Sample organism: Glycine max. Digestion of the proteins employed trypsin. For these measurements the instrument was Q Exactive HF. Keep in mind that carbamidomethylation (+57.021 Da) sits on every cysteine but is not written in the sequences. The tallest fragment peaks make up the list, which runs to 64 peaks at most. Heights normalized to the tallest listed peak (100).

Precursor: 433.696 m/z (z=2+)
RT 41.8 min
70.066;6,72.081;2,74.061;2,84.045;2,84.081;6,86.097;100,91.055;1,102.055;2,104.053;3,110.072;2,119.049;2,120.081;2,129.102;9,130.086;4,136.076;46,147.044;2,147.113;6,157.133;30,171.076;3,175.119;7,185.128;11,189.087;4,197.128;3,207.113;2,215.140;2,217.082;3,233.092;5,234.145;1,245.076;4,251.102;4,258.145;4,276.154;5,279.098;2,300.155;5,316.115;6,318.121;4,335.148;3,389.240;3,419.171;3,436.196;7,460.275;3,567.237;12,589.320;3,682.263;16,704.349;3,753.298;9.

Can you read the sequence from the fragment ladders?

In neutral form, the 2+ precursor at m/z 433.696 has a mass of 865.377 Da.

y series, reading in from the C-terminus, initial value water plus a proton (19.018):
y1 175.119: +156.101 = R
y2 335.148: +160.029 = C(+57.02)
y3 436.196: +101.048 = T
y4 567.237: +131.041 = M
y5 682.263: +115.026 = D
y6 753.298: +71.035 = A
MH+ minus the last y ion: 113.09 = L/I

Stepping through the b ions from the N-terminus, beginning from a proton (1.007):
b2 185.128: +184.121 = possibly A + L/I (order not shown)
b3 300.155: +115.027 = D

The match is the peptide LADMTCR. Its calculated mass is 865.379 Da. These steps cannot tell L from I.

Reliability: 0.99
Matched peaks:
| m/z | ion |
|---|---|
| 175.119 | y1 |
| 335.148 | y2 |
| 436.196 | y3 |
| 567.237 | y4 |
| 682.263 | y5 |
| 753.298 | y6 |
| 185.128 | b2 |
| 300.155 | b3 |
| 318.121 | y2-NH3 |
| 419.171 | y3-NH3 |
| 157.133 | a2 |
| 74.061 | immonium T |
| 86.097 | immonium L/I |
| 104.053 | immonium M |